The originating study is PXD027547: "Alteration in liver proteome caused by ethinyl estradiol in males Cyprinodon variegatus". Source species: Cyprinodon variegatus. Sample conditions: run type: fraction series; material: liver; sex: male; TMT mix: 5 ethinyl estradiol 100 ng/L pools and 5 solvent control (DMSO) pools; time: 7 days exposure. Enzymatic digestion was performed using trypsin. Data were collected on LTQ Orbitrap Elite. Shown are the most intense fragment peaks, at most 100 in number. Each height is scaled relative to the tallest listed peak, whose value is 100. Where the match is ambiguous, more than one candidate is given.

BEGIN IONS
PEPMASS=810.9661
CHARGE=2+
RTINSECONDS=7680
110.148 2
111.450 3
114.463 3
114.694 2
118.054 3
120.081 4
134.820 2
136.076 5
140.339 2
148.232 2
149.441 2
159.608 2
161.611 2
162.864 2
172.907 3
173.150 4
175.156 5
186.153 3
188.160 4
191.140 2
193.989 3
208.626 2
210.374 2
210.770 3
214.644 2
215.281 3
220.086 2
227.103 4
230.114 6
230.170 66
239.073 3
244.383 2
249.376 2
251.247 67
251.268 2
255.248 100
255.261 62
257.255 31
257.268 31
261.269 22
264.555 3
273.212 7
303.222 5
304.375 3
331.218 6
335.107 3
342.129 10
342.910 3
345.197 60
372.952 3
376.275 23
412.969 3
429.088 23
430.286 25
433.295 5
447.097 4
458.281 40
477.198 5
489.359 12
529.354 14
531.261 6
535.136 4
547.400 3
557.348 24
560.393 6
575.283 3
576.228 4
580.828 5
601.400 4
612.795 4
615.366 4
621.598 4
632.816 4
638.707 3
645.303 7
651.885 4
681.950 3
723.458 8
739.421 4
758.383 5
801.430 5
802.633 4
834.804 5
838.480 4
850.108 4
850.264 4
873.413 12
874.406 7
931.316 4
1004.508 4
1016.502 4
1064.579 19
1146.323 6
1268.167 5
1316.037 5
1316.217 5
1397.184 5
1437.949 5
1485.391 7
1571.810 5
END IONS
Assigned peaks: 376.275 y1 +K[TMT6plex], 489.359 y2 +L, 560.393 y3 +A, 723.458 y4 +Y, 838.480 y5 +D, 1064.579 y7 +PE, 345.197 b1 +[TMT6plex]-D, 458.281 b2 +L, 557.348 b3 +V, 430.286 a2, 529.354 a3, 342.129 int PED, 576.228 int PEDYA, 136.076 immonium Y, 230.170 tag ion
Assignment: [TMT6plex]-DLVPEDYALK[TMT6plex] (99%)
PTMs: a TMT 6/10/11-plex tag on the N-terminus and a TMT 6/10/11-plex tag on K10
Chemical formula: C69[13C]8H123N13[15N]2O22
Mass error: +0.0 ppm
Matched intensity: 33%
Cleavages seen: 8 of 9
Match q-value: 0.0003